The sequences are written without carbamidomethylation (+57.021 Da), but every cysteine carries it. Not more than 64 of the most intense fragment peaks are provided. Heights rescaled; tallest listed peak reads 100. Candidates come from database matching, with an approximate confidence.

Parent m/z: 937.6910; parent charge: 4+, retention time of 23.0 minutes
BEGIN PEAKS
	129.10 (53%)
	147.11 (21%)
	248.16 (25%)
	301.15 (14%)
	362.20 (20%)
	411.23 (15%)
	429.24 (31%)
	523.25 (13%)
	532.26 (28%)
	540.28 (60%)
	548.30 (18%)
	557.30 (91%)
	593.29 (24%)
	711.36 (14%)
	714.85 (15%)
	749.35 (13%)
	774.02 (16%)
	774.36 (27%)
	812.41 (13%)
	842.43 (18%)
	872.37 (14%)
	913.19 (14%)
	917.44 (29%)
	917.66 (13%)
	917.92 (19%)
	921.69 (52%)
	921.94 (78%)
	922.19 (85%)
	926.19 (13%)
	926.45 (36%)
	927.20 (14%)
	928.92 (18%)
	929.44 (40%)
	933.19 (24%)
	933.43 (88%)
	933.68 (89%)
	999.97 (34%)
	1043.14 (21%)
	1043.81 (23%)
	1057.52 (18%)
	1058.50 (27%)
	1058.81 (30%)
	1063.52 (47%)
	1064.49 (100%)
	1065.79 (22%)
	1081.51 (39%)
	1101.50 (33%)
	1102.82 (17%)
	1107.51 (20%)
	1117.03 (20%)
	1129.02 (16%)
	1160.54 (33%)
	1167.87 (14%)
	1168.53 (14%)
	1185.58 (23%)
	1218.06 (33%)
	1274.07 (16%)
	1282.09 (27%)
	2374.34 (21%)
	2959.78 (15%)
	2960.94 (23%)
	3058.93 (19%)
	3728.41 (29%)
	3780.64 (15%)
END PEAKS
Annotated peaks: y1-H2O at 129.10, y1 at 147.11, y2 at 248.16, internal SNV at 301.15, y3 at 362.20, b4-H2O at 411.23, b4 at 429.24, y9-H2O 2+ at 523.25, y9 2+ at 532.26, b5-NH3 at 540.28, y5 at 548.30, b5 at 557.30, b11 2+ at 593.29, y6 at 711.36, b13 2+ at 714.85, b14-H2O 2+ at 749.35, y20 3+ at 774.02, y20 3+ M+1 at 774.36, y7 at 812.41, b8 at 842.43, prec-CH4SO 4+ at 921.69, prec-CH4SO 4+ M+1 at 921.94, prec-CH4SO 4+ M+2 at 922.19, y8 at 926.45, prec-H2O 4+ at 933.19, prec-NH3 4+ at 933.43, prec-NH3 4+ M+1 at 933.68, y17 2+ at 999.97, b10 at 1057.52, y9 at 1063.52, y28 3+ at 1064.49, y18 2+ at 1081.51, y19 2+ at 1117.03, y20 2+ at 1160.54, b11 at 1185.58, y21 2+ at 1218.06, y22 2+ at 1282.09
Proposed sequence: KSNVQPSTSQQQDSAYTKEEM[+15.9949]TTVHNTYSVNTK
ID confidence: 99%
PTMs: oxidation on M21
Elemental formula: C155H247N45O61S
Calculated monoisotopic mass: 3746.7330 Da
Precursor mass error: +0.5 ppm
Bond coverage: 18 of 32
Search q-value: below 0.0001
From protein: Guanyl-specific ribonuclease pgl-1 (pgl-1, Q9TZQ3)
Location: 458-490
Precursor neutral mass: 3746.735 Da
Residues the ladder does not order: K1-V4, P6-T8, S9-Q10, T17-V24, S29-V30

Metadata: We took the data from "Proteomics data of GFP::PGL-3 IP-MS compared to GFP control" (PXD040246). Sample: Caenorhabditis elegans. Sample details: material: embryos; treatment: heat stress (26 °C); extract: GFP-Trap immunoprecipitation. Cleaved with trypsin. Acquisition details: instrument Orbitrap Exploris 480, fragmentation HCD.